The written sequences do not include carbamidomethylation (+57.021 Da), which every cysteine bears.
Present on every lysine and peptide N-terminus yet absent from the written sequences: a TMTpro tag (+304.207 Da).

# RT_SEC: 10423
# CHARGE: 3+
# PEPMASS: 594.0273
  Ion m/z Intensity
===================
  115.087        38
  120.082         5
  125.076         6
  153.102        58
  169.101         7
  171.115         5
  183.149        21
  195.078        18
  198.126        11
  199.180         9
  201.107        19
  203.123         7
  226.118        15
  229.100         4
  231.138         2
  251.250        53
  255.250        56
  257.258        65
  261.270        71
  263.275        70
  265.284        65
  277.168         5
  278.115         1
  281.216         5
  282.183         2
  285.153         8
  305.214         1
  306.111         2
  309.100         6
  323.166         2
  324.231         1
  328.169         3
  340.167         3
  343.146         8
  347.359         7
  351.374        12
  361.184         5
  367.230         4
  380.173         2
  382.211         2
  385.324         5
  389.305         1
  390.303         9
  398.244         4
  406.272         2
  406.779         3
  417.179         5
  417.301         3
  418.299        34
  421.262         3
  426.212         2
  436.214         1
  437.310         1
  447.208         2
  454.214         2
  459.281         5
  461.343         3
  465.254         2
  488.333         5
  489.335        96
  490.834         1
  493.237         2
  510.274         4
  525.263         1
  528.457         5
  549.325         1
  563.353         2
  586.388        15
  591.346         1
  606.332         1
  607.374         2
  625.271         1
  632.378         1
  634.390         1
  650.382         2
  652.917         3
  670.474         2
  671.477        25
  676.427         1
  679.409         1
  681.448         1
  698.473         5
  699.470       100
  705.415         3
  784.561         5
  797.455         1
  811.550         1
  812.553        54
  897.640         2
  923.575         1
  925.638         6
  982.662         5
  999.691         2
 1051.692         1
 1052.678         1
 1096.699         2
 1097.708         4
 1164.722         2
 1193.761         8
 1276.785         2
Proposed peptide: LAPLLLGNPQPMVL
Certainty: 99%
Modified residues: only the fixed ones | Molecular formula: C77[13C]7H143N17[15N]2O20S | Theoretical neutral mass: 1779.0653 Da | Share of listed intensity explained: 33% | Measured neutral mass: 1779.060 Da
Peak assignments: 418.299 (b1), 489.335 (b2), 586.388 (b3), 699.470 (b4), 812.553 (b5), 925.638 (b6), 982.662 (b7), 1096.699 (b8), 1193.761 (b9), 390.303 (a1), 461.343 (a2), 671.477 (a4), 784.561 (a5), 897.640 (a6), 282.183 (internal APL), 285.153 (internal LGN), 328.169 (internal PMV), 382.211 (internal LGNP), 437.310 (internal PLLL), 454.214 (internal PQPM), 305.214 (cleaved tag)

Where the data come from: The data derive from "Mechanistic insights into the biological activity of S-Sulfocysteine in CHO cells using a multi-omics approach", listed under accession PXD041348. Material from Cricetulus griseus was analysed. Recorded for this sample: run type: fraction series; strain: CHO-K1 GS; material: cells; extract: tryptic peptides, high pH reversed-phase fraction; fraction: fraction 4. Enzymatic digestion was performed using trypsin. The instrument in this experiment was timsTOF Pro.